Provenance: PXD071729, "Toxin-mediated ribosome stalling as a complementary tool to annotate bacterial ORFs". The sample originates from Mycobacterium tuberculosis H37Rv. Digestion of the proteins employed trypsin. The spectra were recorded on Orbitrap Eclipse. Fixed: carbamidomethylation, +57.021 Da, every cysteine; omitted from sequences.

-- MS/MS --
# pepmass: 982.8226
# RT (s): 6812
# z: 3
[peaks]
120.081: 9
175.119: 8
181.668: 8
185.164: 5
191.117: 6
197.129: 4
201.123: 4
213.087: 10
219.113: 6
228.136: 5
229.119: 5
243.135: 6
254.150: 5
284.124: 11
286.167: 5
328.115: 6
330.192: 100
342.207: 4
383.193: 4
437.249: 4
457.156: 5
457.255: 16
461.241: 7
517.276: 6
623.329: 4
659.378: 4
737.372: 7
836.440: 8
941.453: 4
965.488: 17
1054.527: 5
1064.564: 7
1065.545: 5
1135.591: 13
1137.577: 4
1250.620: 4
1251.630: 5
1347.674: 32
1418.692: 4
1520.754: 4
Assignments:
y1: 175.119
y3: 437.249
y4: 623.329
y5: 737.372
y6: 836.440
y7: 965.488
y8: 1064.564
y9: 1135.591
y10: 1250.620
y11: 1347.674
y12: 1418.692
b2: 219.113
b4: 461.241
a2: 191.117
int. VAG: 228.136
int. APD: 284.124
int. PDD: 328.115
int. PDAV: 383.193
int. PDDE: 457.156
Imm-F: 120.081
y10 isotope: 1251.630
Rank 1: AFIEVAGPDDEIGLTAPDAVEVNWVYR [99%]
Elemental formula: C134H200N32O43 | Monoisotopic mass: 2945.4447 Da | Precursor mass error: +0.4 ppm | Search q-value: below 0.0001 | Protein's organism: Mycobacterium tuberculosis | Precursor neutral mass: 2945.446 Da | Order taken from the database: A1-F2, I3-E4, V5-T15, V25-Y26